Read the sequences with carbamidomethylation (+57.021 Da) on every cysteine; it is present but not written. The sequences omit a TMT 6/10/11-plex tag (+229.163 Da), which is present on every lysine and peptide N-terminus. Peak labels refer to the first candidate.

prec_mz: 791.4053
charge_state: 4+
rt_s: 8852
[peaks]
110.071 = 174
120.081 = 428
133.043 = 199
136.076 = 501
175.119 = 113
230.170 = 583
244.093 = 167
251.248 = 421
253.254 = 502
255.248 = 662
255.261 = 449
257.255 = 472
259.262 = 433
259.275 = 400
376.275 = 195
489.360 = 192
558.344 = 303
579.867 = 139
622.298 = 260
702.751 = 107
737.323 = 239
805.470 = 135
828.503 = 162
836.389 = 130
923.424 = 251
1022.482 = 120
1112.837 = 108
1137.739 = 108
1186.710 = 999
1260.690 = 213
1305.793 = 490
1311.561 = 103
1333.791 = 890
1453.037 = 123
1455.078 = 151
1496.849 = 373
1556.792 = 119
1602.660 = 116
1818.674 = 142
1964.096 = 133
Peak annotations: 175.119 is y1 | 622.298 is y5 | 737.323 is y6 | 836.389 is y7 | 923.424 is y8 | 558.344 is b6²⁺ | 1186.710 is b7 | 1333.791 is b8 | 1496.849 is b9 | 805.470 is b10²⁺ | 1305.793 is a8 | 120.081 is imm. F | 133.043 is imm. C(cam) | 136.076 is imm. Y | 230.170 is cleaved tag
Potential peptides:
* TLKAENAFYLQDICNSVDTTMNR	probable, 90%
Molecular formula: C130[13C]8H222N34[15N]2O44S2 | Precursor mass error: +0.9 ppm | Explained intensity: 50% | Cleavages seen: 10 of 22 | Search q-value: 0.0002 | Precursor neutral mass: 3161.592 Da

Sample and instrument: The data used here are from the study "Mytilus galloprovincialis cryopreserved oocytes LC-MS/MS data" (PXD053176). The sample was taken from Mytilus galloprovincialis. Conditions of this sample: material: oocytes; multiplexed conditions: seawater control, DMSO 1.5 M, ethylene glycol 1.5 M, each cryoprotectant with flash freezing or monitored slow freezing; fraction: 5. Proteins were digested with trypsin. MS used: LTQ Orbitrap Elite.